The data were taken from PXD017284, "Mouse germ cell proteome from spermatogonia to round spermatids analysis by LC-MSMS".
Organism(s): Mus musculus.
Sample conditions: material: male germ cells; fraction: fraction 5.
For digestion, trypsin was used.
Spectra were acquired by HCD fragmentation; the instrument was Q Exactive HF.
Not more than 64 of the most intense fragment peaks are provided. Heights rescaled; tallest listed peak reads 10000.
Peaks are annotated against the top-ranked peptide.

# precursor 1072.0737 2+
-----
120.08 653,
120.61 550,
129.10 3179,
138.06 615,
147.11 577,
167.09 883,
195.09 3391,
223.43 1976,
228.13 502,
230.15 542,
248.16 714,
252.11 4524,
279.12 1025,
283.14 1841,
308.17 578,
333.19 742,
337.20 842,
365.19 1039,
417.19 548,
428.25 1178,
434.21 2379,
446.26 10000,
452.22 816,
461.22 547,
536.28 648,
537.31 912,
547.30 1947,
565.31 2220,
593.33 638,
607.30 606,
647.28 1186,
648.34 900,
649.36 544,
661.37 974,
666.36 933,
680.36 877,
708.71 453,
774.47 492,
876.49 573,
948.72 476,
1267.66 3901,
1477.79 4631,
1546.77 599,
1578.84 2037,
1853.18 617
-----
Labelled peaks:
129.10 → y1-H2O
147.11 → y1
167.09 → a2
195.09 → b2
228.13 → IGG internal
252.11 → b3
308.17 → HGL internal
333.19 → y2
337.20 → a4
365.19 → b4
434.21 → b5-H2O
452.22 → b5
547.30 → b6-H2O
565.31 → b6
607.30 → PAGHMI internal
648.34 → b7-H2O
661.37 → y6
666.36 → b7
774.47 → y7
876.49 → b9
1267.66 → y12
1477.79 → y14
1578.84 → y15
Best hit: GHGLSITPLPAGHMIGGTIWK (0.99)
Modified residues: none
Molecular formula: C98H155N27O25S
Calculated monoisotopic mass: 2142.1408 Da
Intensity explained: 59%
Cleavages seen: 11 of 20
Protein match: Cleavage and polyadenylation specificity factor subunit 2 (Cpsf2, O35218)
Location: 141-161
Organism: Mus musculus
Order not shown by the fragments: G1-H2, P8-L9, P10-M14, G16-I19